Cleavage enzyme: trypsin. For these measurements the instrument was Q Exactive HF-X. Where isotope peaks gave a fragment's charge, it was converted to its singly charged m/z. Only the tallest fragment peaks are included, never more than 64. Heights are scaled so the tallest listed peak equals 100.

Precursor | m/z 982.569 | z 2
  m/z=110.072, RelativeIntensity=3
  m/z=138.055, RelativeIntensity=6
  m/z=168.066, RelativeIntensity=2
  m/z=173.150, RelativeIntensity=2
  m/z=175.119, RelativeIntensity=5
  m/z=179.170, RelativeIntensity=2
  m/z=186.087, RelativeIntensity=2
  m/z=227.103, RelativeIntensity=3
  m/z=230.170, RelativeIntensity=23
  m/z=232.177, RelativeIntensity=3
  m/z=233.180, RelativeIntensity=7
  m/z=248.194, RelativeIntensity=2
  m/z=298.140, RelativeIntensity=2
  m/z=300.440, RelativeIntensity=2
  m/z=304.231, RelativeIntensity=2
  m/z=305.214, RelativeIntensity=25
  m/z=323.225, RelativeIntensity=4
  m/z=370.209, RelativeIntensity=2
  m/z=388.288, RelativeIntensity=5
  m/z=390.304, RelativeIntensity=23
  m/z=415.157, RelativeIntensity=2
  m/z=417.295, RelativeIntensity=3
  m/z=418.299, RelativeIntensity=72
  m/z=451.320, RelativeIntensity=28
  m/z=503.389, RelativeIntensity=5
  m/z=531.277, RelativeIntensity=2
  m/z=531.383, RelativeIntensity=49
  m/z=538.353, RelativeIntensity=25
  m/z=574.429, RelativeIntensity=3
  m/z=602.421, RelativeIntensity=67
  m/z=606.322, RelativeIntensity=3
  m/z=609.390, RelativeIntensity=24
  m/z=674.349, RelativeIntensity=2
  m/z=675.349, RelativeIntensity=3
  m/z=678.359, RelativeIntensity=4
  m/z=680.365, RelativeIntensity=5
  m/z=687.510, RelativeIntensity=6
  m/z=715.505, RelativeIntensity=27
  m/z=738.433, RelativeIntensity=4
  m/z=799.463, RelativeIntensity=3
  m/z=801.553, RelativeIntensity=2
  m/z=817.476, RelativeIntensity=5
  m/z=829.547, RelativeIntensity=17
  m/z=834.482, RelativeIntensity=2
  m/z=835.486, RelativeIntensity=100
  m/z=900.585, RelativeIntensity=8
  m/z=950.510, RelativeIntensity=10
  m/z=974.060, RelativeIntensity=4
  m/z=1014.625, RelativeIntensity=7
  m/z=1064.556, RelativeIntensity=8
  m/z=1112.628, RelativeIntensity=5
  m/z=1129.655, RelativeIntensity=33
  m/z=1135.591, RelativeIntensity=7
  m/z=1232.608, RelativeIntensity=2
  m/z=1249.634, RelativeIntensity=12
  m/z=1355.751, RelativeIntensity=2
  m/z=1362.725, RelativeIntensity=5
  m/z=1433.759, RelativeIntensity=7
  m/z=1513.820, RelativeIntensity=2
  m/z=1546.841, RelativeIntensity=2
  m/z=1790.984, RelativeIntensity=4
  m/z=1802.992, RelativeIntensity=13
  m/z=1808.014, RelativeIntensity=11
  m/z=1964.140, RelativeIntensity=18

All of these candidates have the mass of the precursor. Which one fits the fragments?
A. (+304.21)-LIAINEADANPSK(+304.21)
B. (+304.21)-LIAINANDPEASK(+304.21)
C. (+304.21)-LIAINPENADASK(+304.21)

Selected: B, (+304.21)-LIAINANDPEASK(+304.21). The number of matched b and y ions is 13 for A, 22 for B and 15 for C.

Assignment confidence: near certain
Identified fragments:
* 835.486 = y5
* 418.299 = b1
* 602.421 = b3
* 531.383 = b2
* 1129.655 = b8
* 451.320 = y1
* 715.505 = b4
* 305.214 = whole tag
* 538.353 = y2
* 609.390 = y3
* 390.304 = a1
* 1964.140 = precursor
* 829.547 = b5
* 1249.634 = y9
* 950.510 = y6
* 900.585 = b6
* 1064.556 = y7
* 1014.625 = b7
* 1135.591 = y8
* 1433.759 = y11
* 687.510 = a4
* 503.389 = a2
* 1112.628 = b8-NH3
* 1362.725 = y10
* 817.476 = y5-H2O
* 974.060 = precursor-NH3^2+
* 738.433 = y4
* 574.429 = a3
* 227.103 = int(PE)
* 1546.841 = y12
* 1355.751 = b10
* 1232.608 = y9-NH3
* 298.140 = int(PEA)
* 801.553 = a5
* 186.087 = int(NA)
* 370.209 = int(AINA)
* 415.157 = int(NAND)
* 1513.820 = b12